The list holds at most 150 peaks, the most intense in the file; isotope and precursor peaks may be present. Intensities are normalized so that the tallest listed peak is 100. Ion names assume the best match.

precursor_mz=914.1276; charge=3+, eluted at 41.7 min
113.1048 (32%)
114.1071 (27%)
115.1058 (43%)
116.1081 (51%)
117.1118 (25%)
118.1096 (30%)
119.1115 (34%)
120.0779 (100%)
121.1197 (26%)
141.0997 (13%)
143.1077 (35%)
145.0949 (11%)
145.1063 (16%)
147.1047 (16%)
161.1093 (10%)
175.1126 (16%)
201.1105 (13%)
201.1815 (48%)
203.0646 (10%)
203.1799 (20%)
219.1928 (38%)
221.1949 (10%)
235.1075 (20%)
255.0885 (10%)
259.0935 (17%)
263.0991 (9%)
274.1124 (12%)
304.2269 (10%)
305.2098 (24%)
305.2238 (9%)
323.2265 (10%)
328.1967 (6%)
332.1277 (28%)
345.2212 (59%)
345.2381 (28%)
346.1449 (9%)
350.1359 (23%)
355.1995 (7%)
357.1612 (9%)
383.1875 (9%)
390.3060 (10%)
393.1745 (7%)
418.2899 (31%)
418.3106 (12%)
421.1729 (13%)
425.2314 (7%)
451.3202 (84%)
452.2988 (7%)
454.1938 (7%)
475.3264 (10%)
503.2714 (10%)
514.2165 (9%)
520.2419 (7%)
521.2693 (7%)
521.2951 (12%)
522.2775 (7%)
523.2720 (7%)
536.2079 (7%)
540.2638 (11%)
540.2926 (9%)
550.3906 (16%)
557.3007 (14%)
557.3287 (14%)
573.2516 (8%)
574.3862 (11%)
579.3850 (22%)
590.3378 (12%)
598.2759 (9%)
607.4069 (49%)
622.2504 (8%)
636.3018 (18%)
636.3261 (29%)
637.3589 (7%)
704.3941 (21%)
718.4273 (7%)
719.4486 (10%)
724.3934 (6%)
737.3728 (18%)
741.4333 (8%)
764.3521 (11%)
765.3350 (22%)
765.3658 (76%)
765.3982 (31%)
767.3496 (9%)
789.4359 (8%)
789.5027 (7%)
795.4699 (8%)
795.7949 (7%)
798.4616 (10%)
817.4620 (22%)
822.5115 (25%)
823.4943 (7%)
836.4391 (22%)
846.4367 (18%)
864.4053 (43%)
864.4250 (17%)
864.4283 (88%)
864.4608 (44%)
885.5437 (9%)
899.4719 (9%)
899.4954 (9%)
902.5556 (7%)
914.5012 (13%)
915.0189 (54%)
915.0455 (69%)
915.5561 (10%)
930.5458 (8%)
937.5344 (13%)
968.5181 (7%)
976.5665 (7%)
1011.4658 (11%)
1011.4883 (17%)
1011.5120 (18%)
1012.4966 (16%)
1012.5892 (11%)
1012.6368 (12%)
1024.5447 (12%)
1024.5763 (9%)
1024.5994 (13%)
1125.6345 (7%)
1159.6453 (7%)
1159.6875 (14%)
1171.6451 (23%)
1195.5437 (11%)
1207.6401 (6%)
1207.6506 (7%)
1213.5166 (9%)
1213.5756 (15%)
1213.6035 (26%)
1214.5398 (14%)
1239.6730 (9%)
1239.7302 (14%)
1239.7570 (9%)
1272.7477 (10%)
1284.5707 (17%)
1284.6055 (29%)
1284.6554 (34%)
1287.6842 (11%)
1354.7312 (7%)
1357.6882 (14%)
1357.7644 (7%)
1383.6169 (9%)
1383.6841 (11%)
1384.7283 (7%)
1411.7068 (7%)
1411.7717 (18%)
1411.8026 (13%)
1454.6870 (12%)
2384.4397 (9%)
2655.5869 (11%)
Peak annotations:
- 113.1048: tag reporter
- 114.1071: tag reporter
- 115.1058: tag reporter
- 116.1081: tag reporter
- 117.1118: tag reporter
- 118.1096: tag reporter
- 119.1115: tag reporter
- 121.1197: tag reporter
- 332.1277: int(FSD-H2O)
- 350.1359: int(FSD)
- 421.1729: int(FSDA)
- 451.3202: y1
- 503.2714: b2-H2O
- 521.2951: b2
- 550.3906: y2
- 607.4069: y3
- 636.3261: b3
- 737.3728: a4
- 765.3658: b4
- 822.5115: y5
- 836.4391: a5
- 846.4367: b5-H2O
- 864.4250: b5
- 937.5344: y6
- 1011.4883: b6
- 1012.4966: b6 iso1
- 1024.5447: y7
- 1171.6451: y8
- 1195.5437: b8-H2O
- 1213.5756: b8
- 1284.6055: b9
- 1357.6882: y10
- 1383.6841: b10
- 1454.6870: b11
Suggested sequence: (itraq8)-SEDEVFSDAVADFSDSQGVK(itraq8)
Estimated confidence: very high, 99%
Runners-up: none in contention
Formula: C104[13C]14H182N28[15N]2O44; Precursor mass error: +10.0 ppm; Matched intensity: 33%; Backbone bonds with an ion: 16 of 19; Order not shown by the fragments: S1-E2, S7-D8, S16-Q17
Looks chimeric with: (itraq8)-LGDNLLTGAIPDGIR [z=2] - b2 475.3264, b4 704.3941, y7 741.4333, y10 1012.5892, y14 1411.7717

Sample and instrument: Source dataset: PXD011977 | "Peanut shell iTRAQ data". In terms of species, the sample is from Arachis hypogaea. Recorded for this sample: run type: fraction series; material: shell; extract: high-pH reversed-phase peptide fraction; itraq channels: mixed treatment conditions. Proteolysis: trypsin. Instrument = TripleTOF 5600.